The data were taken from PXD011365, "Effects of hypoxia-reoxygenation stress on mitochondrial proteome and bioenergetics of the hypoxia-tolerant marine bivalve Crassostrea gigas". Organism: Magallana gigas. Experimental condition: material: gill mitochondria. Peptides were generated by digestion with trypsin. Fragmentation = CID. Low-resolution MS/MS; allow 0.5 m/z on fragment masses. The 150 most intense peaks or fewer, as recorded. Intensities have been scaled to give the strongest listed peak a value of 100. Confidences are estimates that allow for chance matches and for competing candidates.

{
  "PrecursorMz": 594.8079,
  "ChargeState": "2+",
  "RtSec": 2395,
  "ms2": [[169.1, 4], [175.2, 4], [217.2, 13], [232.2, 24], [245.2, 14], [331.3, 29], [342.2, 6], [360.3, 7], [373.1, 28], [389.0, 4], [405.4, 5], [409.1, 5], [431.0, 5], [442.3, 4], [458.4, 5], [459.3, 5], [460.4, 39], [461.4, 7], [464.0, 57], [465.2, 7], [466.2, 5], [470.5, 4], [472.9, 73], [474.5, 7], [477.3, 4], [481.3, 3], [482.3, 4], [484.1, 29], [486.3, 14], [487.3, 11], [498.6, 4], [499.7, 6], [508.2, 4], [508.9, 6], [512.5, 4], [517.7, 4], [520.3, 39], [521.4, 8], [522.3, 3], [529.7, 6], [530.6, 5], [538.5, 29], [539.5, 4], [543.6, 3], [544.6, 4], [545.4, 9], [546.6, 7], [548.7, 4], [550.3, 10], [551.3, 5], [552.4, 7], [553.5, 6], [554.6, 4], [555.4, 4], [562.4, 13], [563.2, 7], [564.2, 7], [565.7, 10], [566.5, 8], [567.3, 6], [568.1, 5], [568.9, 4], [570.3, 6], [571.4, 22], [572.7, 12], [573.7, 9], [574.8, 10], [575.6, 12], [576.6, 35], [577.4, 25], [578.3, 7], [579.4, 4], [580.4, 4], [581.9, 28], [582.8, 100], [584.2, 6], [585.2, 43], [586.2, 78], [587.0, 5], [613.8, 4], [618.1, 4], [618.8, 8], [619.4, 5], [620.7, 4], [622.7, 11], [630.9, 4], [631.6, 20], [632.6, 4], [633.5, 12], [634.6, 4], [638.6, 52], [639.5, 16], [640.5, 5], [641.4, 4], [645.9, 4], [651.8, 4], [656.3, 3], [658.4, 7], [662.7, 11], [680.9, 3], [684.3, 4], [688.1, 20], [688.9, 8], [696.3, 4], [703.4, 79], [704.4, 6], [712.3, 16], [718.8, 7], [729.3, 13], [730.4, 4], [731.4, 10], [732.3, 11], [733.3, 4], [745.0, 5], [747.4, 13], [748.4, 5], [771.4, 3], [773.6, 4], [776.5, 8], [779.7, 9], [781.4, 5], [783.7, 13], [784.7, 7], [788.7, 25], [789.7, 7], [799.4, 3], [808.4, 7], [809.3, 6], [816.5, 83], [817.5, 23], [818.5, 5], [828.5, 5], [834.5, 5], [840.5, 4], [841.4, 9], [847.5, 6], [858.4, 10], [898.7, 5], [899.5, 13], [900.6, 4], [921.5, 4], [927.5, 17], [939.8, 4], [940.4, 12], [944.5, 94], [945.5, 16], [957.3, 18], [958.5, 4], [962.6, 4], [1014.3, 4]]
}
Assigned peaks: y1 at 175.2; a2 at 217.2; y2 at 232.2; b2 at 245.2; y3 at 331.3; b3 at 373.1; y4 at 460.4; y4 13C at 461.4; y8^2 at 472.9; b4 at 486.3; y9^2 at 538.5; parent-H2O^2 at 586.2; y6 at 703.4; y6 13C at 704.4; b6-NH3 at 712.3; b6 at 729.3; b6 13C at 730.4; y7 at 816.5; y7 13C at 817.5; b7-H2O at 840.5; b7-NH3 at 841.4; b7 at 858.4; b8-NH3 at 940.4; y8 at 944.5; y8 13C at 945.5; b8 at 957.3; b8 13C at 958.5
Candidate: IMQLNEEVGR [firm]
Modifications: none; Elemental formula: C49H85N15O17S; Monoisotopic mass: 1187.5969 Da; Explained intensity: 39%; Neutral mass: 1187.601 Da